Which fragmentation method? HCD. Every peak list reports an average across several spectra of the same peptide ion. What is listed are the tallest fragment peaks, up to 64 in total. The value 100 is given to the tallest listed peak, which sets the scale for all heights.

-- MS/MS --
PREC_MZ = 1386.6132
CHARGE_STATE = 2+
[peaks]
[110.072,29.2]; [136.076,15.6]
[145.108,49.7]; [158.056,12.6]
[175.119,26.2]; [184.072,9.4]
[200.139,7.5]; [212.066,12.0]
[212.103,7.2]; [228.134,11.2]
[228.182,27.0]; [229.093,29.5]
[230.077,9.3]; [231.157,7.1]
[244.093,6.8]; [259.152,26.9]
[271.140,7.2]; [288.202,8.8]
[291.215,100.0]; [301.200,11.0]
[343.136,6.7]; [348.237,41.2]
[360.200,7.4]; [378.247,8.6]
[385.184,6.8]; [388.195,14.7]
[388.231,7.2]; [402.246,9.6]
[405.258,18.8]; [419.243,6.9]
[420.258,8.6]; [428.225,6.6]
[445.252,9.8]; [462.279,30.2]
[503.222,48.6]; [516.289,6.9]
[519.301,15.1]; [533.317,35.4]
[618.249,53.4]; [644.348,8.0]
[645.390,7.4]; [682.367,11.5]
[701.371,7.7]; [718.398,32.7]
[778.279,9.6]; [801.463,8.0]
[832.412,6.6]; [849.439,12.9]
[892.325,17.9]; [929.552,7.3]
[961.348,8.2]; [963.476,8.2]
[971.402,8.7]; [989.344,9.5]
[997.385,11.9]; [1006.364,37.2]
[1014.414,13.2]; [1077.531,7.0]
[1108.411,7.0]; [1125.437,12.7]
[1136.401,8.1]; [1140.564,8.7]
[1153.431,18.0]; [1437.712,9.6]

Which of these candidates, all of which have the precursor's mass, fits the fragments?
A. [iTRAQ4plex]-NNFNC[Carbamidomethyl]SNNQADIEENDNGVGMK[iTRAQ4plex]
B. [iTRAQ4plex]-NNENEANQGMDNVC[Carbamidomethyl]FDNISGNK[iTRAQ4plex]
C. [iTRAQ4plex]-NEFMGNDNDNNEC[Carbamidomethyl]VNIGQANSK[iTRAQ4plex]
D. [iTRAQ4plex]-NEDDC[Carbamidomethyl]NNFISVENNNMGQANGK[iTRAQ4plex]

Selected: D, [iTRAQ4plex]-NEDDC[Carbamidomethyl]NNFISVENNNMGQANGK[iTRAQ4plex]. b and y ions with a match: 3 for A, 4 for B, 5 for C and 16 for D.

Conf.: high, 99%
Assignments: [(291.215, "y1"), (348.237, "y2"), (462.279, "y3"), (533.317, "y4"), (718.398, "y6"), (849.439, "y7"), (963.476, "y8"), (1077.531, "y9"), (259.152, "b1"), (388.195, "b2"), (503.222, "b3"), (618.249, "b4"), (778.279, "b5"), (892.325, "b6"), (1006.364, "b7"), (1153.431, "b8"), (445.252, "y3-NH3"), (516.289, "y4-NH3"), (644.348, "y5-NH3"), (701.371, "y6-NH3"), (832.412, "y7-NH3"), (989.344, "b7-NH3"), (1136.401, "b8-NH3"), (231.157, "a1"), (360.200, "a2"), (1125.437, "a8"), (229.093, "internal NN"), (244.093, "internal EN"), (343.136, "internal NNN"), (145.108, "cleaved tag")]